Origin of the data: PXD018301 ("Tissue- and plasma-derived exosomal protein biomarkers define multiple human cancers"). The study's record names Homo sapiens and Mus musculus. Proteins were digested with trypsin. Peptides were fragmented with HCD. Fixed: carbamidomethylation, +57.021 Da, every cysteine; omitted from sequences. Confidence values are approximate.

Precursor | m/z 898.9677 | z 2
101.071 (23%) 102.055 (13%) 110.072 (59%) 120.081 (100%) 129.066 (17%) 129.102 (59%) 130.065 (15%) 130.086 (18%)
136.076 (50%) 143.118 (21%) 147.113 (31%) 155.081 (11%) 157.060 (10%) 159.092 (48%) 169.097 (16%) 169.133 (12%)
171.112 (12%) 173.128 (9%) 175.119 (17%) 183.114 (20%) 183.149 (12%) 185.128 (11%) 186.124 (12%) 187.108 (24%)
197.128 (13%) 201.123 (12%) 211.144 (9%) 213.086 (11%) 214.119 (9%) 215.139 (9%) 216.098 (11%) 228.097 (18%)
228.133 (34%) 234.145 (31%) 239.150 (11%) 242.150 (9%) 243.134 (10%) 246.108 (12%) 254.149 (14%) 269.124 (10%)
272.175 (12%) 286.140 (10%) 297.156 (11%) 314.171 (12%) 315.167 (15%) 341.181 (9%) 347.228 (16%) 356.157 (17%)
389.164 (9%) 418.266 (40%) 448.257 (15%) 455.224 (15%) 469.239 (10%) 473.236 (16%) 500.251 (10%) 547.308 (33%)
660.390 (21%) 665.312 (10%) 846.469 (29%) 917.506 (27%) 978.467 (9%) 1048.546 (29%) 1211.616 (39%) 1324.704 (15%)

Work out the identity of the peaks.
- 101.071: a(2)
- 102.055: imm. E
- 129.066: b(2)
- 129.102: y(1)-H2O
- 130.086: y(1)-NH3
- 136.076: imm. Y
- 143.118: AV-CO internal
- 147.113: y(1)
- 159.092: imm. W
- 169.097: VS-H2O internal
- 171.112: AV internal
- 173.128: LS-CO internal
- 183.114: LS-H2O internal
- 185.128: AL internal
- 187.108: VS internal
- 201.123: LS internal
- 215.139: LE-CO internal
- 228.097: SSA-H2O internal
- 228.133: b(3)
- 234.145: y(2)
- 243.134: LE internal
- 246.108: SSA internal
- 297.156: b(4)-H2O
- 314.171: LEA internal
- 315.167: b(4)
- 347.228: y(3)
- 389.164: MAW internal
- 418.266: y(4)
- 455.224: b(6)-H2O
- 473.236: b(6)
- 500.251: AWLE internal
- 547.308: y(5)
- 660.390: y(6)
- 846.469: y(7)
- 917.506: y(8)
- 1048.546: y(9)
- 1211.616: y(10)
- 1324.704: y(11)

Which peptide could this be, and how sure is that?
GAVSSALYMAWLEALSK - 99%

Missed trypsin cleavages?
No, none.

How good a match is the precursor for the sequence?
Theoretical m/z = 898.9662, thus error = +1.7 ppm.

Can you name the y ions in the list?
y1, y2, y3, y4, y5, y6, y7, y8, y9, y10 and y11.